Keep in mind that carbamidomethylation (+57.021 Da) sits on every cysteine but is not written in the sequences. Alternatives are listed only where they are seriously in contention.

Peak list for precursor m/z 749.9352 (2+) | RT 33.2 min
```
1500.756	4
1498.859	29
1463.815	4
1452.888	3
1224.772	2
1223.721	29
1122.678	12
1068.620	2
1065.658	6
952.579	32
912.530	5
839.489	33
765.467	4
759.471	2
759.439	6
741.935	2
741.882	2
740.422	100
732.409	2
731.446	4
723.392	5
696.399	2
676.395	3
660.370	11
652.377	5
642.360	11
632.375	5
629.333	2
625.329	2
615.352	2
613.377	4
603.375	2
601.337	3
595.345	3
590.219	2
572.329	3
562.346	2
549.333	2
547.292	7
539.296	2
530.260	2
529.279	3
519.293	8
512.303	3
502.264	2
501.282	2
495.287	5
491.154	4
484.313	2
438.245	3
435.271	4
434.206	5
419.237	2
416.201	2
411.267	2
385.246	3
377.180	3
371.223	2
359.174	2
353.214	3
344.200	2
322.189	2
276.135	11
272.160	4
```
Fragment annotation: 322.189 = y2, 435.271 = y3, 572.329 = y4, 740.422 = y6, 839.489 = y7, 952.579 = y8, 1065.658 = y9, 1122.678 = y10, 1223.721 = y11, 676.395 = y12 2+, 276.135 = b2, 377.180 = b3, 434.206 = b4, 547.292 = b5, 660.370 = b6, 759.439 = b7, 723.392 = y6-NH3, 359.174 = b3-H2O, 529.279 = b5-H2O, 530.260 = b5-NH3, 642.360 = b6-H2O, 519.293 = a5, 632.375 = a6, 731.446 = a7, 1498.859 = precursor, 272.160 = TGL internal, 385.246 = TGLL internal, 419.237 = PAHI internal
ID: FQTGLLVPAHIFR [secure, 99%]
Modifications: none
Error: +6.8 ppm
Intensity explained: 79%
Protein: Fibulin-2 (Fbln2, P37889)
Protein positions: 1130-1142
Taxon: Mus musculus
Neutral mass: 1497.856 Da
Cleavage: one end was not made by the enzyme
Residues the ladder does not order: P8-A9, F12-R13

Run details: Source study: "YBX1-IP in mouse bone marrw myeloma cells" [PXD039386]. Sample species: Mus musculus. Recorded for this sample: material: bone marrow myeloma cells; treatment: immunoprecipitation with anti-YBX1 antibody; extract: YBX1 immunoprecipitate, in-gel trypsin digest. The enzyme used for digestion was trypsin. MS/MS on Q Exactive HF, fragmentation by CID.